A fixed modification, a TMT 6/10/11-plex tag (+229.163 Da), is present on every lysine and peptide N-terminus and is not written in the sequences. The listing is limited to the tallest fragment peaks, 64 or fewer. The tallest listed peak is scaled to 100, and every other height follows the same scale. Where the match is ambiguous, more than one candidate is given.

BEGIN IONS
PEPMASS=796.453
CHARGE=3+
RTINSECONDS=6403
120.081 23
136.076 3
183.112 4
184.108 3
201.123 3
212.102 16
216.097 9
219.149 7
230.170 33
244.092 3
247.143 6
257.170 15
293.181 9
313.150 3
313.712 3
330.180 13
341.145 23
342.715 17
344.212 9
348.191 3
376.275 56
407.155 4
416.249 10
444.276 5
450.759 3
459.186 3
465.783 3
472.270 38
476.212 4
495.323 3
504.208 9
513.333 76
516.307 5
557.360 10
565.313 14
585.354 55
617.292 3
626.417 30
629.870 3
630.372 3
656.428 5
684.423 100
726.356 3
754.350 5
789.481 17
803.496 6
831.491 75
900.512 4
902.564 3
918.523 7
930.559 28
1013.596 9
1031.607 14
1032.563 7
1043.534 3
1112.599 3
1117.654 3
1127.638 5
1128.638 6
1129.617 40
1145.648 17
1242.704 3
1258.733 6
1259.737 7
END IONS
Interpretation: NQIVFVTNLPNEYLHK
Assignment confidence: near certain, 99%
Formula: C105[13C]8H177N25[15N]2O29
Calculated mass: 2386.3415 Da
Matched intensity: 93%
Backbone bonds with an ion: 15 of 15
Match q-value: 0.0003
Source protein: DNA-binding protein modulo (mod, P13469)
Observed mass: 2386.337 Da
Annotation:
- b4, 684.423
- y2, 513.333
- b5, 831.491
- y1, 376.275
- b3, 585.354
- y7, 1129.617
- b2, 472.270
- tag ion, 230.170
- y3, 626.417
- b6, 930.559
- immonium F, 120.081
- int. PNE, 341.145
- y4, 789.481
- b8, 1145.648
- int. PN, 212.102
- y2++, 257.170
- b7, 1031.607
- y7++, 565.313
- int. FVT-H2O, 330.180
- a3, 557.360
- b7-H2O, 1013.596
- int. PNEY, 504.208
- b1, 344.212
- int. TN, 216.097
- b9 M+1, 1259.737
- y5, 918.523
- y6, 1032.563
- int. VF-CO, 219.149
- b9, 1258.733
- int. VF, 247.143
- b8-H2O M+1, 1128.638
- a5, 803.496
- b8-H2O, 1127.638
- a4, 656.428
- int. PNEYLH, 754.350
- a2, 444.276
- int. VT-H2O, 183.112
- int. NEY, 407.155
- y5-H2O, 900.512
- int. PNEYL, 617.292
- int. NE, 244.092
- y2-H2O, 495.323
- y3++, 313.712
- y5-H2O++, 450.759
- y7-NH3, 1112.599
- int. FVT, 348.191
- a8, 1117.654
- immonium Y, 136.076
- y8, 1242.704
- a6, 902.564
- int. VT, 201.123
- int. PN-CO, 184.108

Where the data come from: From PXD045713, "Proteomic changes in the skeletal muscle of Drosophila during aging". The biological material was derived from Drosophila melanogaster. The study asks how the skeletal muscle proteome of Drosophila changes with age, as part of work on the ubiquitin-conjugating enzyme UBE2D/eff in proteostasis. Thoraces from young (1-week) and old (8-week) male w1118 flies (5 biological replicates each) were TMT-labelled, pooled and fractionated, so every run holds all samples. Conditions of this sample: run type: fraction series; strain: w1118; material: thorax (skeletal muscle), male; mixed conditions: age 1 week and 8 weeks; fraction: 4. Proteins were subjected to digestion with trypsin. Mass spectrometer Orbitrap Fusion, fragmentation HCD.